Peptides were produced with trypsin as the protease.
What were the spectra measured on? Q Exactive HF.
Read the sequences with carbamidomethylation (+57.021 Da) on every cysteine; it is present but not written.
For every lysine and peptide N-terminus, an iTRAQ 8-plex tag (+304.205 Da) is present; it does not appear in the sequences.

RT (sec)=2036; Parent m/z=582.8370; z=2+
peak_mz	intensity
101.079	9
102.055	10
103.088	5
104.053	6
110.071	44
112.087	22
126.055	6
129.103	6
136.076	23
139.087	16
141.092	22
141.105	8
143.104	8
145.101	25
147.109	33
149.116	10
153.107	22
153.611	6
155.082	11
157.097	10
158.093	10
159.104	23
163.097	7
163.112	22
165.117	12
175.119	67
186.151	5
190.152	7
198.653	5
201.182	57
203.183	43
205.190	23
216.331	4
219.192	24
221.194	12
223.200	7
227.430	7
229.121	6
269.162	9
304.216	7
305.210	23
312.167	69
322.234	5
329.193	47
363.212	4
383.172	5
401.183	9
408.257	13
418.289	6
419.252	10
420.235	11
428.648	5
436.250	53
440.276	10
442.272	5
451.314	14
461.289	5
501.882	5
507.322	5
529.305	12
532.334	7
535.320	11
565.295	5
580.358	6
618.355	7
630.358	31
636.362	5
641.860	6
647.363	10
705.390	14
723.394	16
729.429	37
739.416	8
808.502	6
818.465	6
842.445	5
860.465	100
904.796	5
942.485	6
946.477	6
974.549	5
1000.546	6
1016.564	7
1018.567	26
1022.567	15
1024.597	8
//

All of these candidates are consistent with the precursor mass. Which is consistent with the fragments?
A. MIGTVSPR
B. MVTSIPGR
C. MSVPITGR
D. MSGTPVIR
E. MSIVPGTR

Selected: B, MVTSIPGR.

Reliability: very strong, 99%
What each peak is: imm M (104.05) | imm R-NH3 (112.09) | y1-NH3 (158.09) | y1 (175.12) | whole tag (305.21) | y3-NH3 (312.17) | y3 (329.19) | a1 (408.26) | b1 (436.25) | y4 (442.27) | a2 (507.32) | y5 (529.31) | b2 (535.32) | b3-H2O (618.36) | y6 (630.36) | b3 (636.36) | b4-H2O (705.39) | b4 (723.39) | y7 (729.43) | b5-H2O (818.47)